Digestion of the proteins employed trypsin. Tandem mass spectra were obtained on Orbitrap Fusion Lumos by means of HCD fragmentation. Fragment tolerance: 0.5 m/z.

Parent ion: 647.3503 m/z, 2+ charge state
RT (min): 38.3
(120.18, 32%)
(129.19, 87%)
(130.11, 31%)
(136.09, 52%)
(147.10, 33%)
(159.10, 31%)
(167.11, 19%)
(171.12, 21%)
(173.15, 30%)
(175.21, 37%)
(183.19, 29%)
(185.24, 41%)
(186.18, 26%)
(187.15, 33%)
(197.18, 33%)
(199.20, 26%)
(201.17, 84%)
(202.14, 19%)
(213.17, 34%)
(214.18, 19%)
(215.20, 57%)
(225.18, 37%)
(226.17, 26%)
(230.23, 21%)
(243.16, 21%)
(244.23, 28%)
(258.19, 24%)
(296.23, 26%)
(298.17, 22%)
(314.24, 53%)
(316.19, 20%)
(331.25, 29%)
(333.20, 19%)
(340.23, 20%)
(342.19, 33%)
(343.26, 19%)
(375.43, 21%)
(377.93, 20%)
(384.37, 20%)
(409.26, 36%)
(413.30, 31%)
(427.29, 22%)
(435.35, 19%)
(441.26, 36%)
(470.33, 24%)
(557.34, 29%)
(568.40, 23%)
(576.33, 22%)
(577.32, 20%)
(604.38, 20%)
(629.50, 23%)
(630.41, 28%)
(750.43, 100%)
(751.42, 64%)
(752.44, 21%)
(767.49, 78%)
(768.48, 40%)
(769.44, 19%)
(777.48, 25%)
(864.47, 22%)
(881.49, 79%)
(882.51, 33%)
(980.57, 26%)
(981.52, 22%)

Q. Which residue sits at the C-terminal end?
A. Lysine (K)

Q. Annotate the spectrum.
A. 147.10 is y1 +K, 333.20 is y2 +W, 470.33 is y3 +H, 557.34 is y4 +S, 767.49 is y6 +PI, 384.37 is y6 2+, 881.49 is y7 +N, 441.26 is y7 2+, 980.57 is y8 +V, 201.17 is b2 +EA, 314.24 is b3 +L, 413.30 is b4 +V, 129.19 is y1-H2O, 316.19 is y2-NH3, 864.47 is y7-NH3, 183.19 is b2-H2O, 296.23 is b3-H2O, 173.15 is a2, 159.10 is immonium W, 768.48 is y6 M+1, 882.51 is y7 M+1

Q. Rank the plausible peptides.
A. EALVNPISHWK - 99%

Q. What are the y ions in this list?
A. y1, y2, y3, y4, y6, y7 and y8.